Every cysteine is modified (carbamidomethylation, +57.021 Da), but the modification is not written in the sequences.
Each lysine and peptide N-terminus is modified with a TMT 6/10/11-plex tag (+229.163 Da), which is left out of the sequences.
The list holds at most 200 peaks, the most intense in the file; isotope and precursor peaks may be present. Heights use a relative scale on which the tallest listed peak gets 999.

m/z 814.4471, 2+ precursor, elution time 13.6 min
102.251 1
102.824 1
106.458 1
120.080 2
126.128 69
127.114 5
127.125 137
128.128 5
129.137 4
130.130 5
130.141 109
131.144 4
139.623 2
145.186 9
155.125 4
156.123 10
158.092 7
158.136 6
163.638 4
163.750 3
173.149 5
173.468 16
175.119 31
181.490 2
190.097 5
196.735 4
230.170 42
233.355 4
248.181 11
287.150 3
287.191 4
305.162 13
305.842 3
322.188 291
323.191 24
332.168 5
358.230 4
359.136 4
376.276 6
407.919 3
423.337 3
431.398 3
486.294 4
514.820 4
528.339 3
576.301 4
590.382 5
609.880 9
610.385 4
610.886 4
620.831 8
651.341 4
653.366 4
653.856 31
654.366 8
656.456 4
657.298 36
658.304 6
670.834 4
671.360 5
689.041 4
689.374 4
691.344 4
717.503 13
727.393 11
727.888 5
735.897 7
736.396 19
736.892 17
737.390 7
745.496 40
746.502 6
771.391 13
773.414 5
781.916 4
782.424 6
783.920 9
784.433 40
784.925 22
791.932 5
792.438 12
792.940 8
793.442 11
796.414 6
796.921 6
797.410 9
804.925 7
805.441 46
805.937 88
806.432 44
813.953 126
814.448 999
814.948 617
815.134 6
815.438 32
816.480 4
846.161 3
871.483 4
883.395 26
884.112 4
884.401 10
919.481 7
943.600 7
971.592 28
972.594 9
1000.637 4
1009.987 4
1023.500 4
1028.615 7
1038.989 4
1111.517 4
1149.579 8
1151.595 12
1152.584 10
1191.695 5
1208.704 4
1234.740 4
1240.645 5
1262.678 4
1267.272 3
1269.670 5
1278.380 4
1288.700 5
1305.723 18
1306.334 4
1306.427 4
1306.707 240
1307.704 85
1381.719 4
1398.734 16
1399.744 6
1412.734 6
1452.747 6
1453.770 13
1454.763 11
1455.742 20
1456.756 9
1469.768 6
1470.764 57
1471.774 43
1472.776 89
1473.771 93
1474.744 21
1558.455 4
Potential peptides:
1) GTKPEGYDFR	0.99
Mods: only the fixed ones; Molecular formula: C68[13C]8H116N16[15N]2O21; Explained intensity: 75%; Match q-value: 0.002; Source protein: Fungal lipase-type domain-containing protein (CHLRE_09g390615v5, A0A2K3DE56); Species: Chlamydomonas reinhardtii; Observed mass: 1626.880 Da
Peaks accounted for: 120.080: imm F; 126.128: reporter; 127.125: reporter; 128.128: reporter; 129.137: reporter; 130.130: reporter; 130.141: reporter; 131.144: reporter; 158.092: y1-17; 175.119: y1; 230.170: tag ion; 287.191: b1; 305.162: y2-17; 322.188: y2; 323.191: y2 isotope; 486.294: b5(2+); 620.831: y8(2+); 653.856: b8(2+); 657.298: y5; 658.304: y5 isotope; 671.360: y9(2+); 717.503: a3; 727.393: b9(2+); 727.888: b9(2+) isotope; 745.496: b3; 746.502: b3 isotope; 805.441: parent-18(2+); 805.937: parent-17(2+); 806.432: parent-17(2+) isotope; 814.448: parent(2+); 814.948: parent(2+) isotope; 883.395: y7; 884.401: y7 isotope; 943.600: a5; 971.592: b5; 972.594: b5 isotope; 1028.615: b6; 1191.695: b7; 1240.645: y8; 1288.700: b8-18; 1306.707: b8; 1307.704: b8 isotope; 1453.770: b9; 1454.763: b9 isotope

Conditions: organism=Chlamydomonas reinhardtii. Recorded for this sample: material: extracellular vesicles from culture medium. Protease for the digest: trypsin. Instrument = Orbitrap Fusion; fragmentation = HCD.